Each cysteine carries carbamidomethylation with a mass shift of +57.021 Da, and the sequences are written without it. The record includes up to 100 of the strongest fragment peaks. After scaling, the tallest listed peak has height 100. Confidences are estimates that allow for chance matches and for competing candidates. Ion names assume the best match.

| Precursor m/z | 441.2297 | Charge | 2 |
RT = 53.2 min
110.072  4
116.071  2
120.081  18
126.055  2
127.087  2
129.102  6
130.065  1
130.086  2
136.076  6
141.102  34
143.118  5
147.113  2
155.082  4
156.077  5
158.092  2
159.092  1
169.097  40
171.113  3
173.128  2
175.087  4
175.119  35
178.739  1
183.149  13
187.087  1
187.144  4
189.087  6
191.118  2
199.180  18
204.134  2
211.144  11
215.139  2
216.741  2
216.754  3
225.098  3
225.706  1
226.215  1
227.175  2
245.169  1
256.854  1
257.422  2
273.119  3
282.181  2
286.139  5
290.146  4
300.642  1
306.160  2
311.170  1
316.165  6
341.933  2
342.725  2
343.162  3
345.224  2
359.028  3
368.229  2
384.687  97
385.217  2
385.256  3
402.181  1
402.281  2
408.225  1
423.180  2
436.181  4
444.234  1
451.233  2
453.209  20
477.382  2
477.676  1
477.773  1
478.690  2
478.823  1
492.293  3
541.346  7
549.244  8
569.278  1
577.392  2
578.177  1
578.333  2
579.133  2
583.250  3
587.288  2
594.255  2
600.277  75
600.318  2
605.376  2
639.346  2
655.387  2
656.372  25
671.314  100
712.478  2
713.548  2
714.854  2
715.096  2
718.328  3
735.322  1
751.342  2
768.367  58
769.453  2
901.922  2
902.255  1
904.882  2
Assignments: {"120.08": "imm F", "136.08": "imm Y", "141.10": "PA-CO internal", "158.09": "y1-NH3", "169.10": "PA internal", "175.12": "y1", "183.15": "a2", "211.14": "b2", "273.12": "y2-NH3", "282.18": "b3", "290.15": "y2", "300.64": "y4(2+)", "316.17": "PAF internal", "384.69": "y6(2+)", "436.18": "y3-NH3", "453.21": "y3", "583.25": "y4-NH3", "594.26": "PAFYD internal", "600.28": "y4", "671.31": "y5", "751.34": "y6-NH3", "768.37": "y6"}
Best candidate: IPAFYDR 99%
Modified residues: none | Formula: C42H60N10O11 | Calculated mass: 880.4443 Da | Precursor mass error: +0.6 ppm | Bonds covered: 6 of 6 | Protein's organism: Phaffia rhodozyma | Observed mass: 880.445 Da | Residues whose order the peaks leave open: none

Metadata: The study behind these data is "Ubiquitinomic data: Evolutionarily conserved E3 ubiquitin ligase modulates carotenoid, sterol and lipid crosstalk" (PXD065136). The sample was obtained from Phaffia rhodozyma. Conditions of this sample: strain: CBS 6938; genotype: wild type; material: cells; time: 12 h culture; extract: K-ε-GG ubiquitin remnant peptide enrichment. The enzyme used for digestion was trypsin. Fragment spectra were generated by HCD and measured on Q Exactive HF-X.